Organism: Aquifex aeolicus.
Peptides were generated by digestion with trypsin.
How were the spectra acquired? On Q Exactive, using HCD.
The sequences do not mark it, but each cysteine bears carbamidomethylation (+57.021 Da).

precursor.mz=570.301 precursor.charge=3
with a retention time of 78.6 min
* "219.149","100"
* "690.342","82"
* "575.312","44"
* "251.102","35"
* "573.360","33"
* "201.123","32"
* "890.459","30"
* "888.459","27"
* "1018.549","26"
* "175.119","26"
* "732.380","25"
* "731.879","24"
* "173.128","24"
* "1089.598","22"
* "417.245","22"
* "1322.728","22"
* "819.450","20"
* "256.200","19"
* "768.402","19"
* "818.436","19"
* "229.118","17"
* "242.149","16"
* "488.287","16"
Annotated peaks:
m/z 175.119: y1 +R
m/z 417.245: y3 +IE
m/z 488.287: y4 +A
m/z 575.312: y5 +S
m/z 690.342: y6 +D
m/z 890.459: y8 +SL
m/z 888.459: b10-18
Putative peptide: KFVASGGTASLDSAIER
Probability: 90%
Modified residues: none
Monoisotopic mass: 1707.8792 Da
Cleavages seen: 6 of 16
Protein match: Ferredoxin oxidoreductase gamma subunit (forG1, O67256)
Location: 179-195
Observed mass: 1707.881 Da
Order not shown by the fragments: K1-A9, S10-L11, I15-E16